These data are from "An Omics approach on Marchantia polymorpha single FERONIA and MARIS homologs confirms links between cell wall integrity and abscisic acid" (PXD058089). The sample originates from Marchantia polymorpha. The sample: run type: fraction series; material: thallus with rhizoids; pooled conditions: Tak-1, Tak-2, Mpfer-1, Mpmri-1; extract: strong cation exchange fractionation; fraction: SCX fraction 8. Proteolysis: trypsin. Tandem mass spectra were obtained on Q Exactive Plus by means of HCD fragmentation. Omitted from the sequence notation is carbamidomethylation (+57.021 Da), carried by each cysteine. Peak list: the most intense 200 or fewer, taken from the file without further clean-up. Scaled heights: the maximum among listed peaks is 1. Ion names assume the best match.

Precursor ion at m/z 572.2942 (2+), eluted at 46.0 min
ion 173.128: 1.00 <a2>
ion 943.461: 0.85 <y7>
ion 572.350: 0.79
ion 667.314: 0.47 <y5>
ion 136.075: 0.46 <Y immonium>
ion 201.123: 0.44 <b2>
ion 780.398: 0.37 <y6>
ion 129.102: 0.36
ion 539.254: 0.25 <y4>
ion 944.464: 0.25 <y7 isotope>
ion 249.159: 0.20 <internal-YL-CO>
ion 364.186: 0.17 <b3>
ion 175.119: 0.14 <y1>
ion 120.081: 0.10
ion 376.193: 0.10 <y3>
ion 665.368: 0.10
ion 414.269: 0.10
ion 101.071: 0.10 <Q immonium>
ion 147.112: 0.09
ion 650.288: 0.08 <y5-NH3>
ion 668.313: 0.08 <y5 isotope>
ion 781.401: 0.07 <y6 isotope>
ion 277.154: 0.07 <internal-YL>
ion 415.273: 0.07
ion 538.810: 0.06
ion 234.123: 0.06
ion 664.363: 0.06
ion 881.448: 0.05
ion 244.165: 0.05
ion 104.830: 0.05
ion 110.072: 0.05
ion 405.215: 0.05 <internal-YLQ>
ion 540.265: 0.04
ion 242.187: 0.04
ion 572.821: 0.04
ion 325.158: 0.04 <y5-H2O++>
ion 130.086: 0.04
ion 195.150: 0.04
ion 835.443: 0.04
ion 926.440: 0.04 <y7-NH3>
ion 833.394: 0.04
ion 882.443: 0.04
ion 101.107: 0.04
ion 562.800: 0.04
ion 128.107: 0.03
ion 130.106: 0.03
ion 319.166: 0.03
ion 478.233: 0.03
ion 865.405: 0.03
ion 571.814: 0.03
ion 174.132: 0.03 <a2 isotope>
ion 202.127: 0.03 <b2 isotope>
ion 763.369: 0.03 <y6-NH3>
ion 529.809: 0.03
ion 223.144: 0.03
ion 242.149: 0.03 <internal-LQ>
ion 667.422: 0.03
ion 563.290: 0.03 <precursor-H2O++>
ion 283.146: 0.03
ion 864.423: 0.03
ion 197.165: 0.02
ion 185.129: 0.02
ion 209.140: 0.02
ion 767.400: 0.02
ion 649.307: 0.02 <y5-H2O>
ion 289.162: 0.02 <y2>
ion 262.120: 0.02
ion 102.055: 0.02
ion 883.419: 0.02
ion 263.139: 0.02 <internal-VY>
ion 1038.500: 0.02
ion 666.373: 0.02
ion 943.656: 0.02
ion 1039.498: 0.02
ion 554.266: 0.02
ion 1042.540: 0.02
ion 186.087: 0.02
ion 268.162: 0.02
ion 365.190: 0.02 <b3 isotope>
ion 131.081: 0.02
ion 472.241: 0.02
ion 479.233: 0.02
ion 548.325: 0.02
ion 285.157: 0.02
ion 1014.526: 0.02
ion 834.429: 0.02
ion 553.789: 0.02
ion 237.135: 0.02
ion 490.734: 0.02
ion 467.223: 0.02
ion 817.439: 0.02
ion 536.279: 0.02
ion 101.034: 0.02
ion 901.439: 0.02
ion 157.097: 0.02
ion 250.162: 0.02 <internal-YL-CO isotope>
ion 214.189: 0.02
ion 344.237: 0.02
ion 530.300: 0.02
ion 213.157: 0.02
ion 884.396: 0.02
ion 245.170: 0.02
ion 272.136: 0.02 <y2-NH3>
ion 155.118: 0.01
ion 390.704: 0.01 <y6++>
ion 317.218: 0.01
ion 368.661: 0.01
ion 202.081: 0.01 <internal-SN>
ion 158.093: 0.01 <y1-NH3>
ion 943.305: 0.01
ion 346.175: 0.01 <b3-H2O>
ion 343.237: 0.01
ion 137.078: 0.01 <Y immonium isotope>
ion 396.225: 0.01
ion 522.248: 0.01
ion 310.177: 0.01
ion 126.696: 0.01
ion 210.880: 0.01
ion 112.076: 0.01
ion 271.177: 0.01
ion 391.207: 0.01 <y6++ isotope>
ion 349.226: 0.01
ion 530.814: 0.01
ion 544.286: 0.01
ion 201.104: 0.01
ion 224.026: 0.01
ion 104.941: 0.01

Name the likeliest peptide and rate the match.
TVYLQYSNR
Probability: 0.99